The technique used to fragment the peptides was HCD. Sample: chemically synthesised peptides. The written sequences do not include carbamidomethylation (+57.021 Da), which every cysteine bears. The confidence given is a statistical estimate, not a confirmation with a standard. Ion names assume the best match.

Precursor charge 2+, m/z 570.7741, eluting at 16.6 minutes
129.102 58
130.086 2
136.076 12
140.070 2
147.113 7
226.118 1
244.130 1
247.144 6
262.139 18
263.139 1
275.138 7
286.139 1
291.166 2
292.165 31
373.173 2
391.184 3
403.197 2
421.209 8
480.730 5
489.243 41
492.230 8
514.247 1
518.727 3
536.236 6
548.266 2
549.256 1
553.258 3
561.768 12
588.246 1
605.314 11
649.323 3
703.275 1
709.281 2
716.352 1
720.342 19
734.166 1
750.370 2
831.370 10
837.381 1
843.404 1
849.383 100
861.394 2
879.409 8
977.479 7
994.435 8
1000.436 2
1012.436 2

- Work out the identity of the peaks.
  147.11 → y1 +K
262.14 → y2 +D
391.18 → y3 +E
492.23 → y4 +T
605.31 → y5 +L
720.34 → y6 +D
849.38 → y7 +E
977.48 → y8 +K
489.24 → y8++
292.17 → b2 +YK
421.21 → b3 +E
536.24 → b4 +D
649.32 → b5 +L
750.37 → b6 +T
879.41 → b7 +E
994.44 → b8 +D
129.10 → y1-H2O
130.09 → y1-NH3
244.13 → y2-H2O
373.17 → y3-H2O
831.37 → y7-H2O
480.73 → y8-NH3++
275.14 → b2-NH3
403.20 → b3-H2O
861.39 → b7-H2O
561.77 → prec-H2O++
136.08 → immonium Y

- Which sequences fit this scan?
  YKEDLTEDK [confident, 99%]

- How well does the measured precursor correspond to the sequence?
  The computed m/z is 570.7746; the error is therefore -0.9 ppm.

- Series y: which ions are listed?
  y1, y2, y3, y4, y5, y6, y7 and y8.

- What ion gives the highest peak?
  Identity of m/z 849.383: y7 - the last 7 residues (EDLTEDK), charge 1+.

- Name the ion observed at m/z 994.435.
  m/z: 994.435 | Ion: b8 | Description: the first 8 residues (YKEDLTED), charge 1+